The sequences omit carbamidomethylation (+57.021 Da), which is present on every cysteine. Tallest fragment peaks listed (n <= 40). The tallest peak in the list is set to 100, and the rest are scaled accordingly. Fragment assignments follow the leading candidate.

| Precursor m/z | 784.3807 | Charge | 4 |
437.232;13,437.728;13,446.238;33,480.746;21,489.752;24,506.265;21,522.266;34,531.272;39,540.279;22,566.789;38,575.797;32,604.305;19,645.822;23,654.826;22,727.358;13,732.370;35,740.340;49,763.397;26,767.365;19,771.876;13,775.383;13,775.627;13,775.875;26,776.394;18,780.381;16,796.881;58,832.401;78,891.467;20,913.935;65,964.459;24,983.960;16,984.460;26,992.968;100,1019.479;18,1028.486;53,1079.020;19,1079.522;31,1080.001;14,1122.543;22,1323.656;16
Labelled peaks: 506.265 = y4 | 740.340 = y13(2+) | 796.881 = y14(2+) | 832.401 = y15(2+) | 913.935 = y16(2+) | 964.459 = y17(2+) | 992.968 = y18(2+) | 1028.486 = y19(2+) | 1079.020 = y20(2+) | 891.467 = b8 | 446.238 = b8(2+) | 489.752 = b9(2+) | 540.279 = b10(2+) | 575.797 = b11(2+) | 604.305 = b12(2+) | 654.826 = b13(2+) | 771.876 = b15(2+) | 983.960 = y18-18(2+) | 984.460 = y18-17(2+) | 1019.479 = y19-18(2+) | 437.232 = b8-18(2+) | 437.728 = b8-17(2+) | 480.746 = b9-18(2+) | 531.272 = b10-18(2+) | 566.789 = b11-18(2+) | 645.822 = b13-18(2+) | 727.358 = b14-18(2+) | 1079.522 = y20(2+) isotope
Hits:
- KPLHDATQSTAGTYALSANSREDVDEMVK	fairly confident, 90%
Elemental formula: C131H212N38O49S
Calculated mass: 3133.4986 Da
Matched intensity: 78%
Backbone bonds with an ion: 10 of 28
Protein match: Glyoxalase family protein (MXAN_6057, Q1CZI1)
Residues: 66-94
Species: Myxococcus xanthus
Observed mass: 3133.494 Da
Order taken from the database: K1-Q8, S17-D25, E26-K29

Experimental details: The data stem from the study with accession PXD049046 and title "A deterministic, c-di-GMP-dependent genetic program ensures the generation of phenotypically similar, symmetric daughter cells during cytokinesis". The sample was taken from Myxococcus xanthus. Conditions of this sample: material: cells; treatment: biotin 100 µM and cephalexin 35 µg/ml; time: 4 h; medium: 1% CTT liquid medium; extract: streptavidin enrichment of biotinylated proteins, on-bead tryptic digest. The digest was prepared with trypsin. Instrument = Orbitrap Exploris 480; fragmentation = HCD.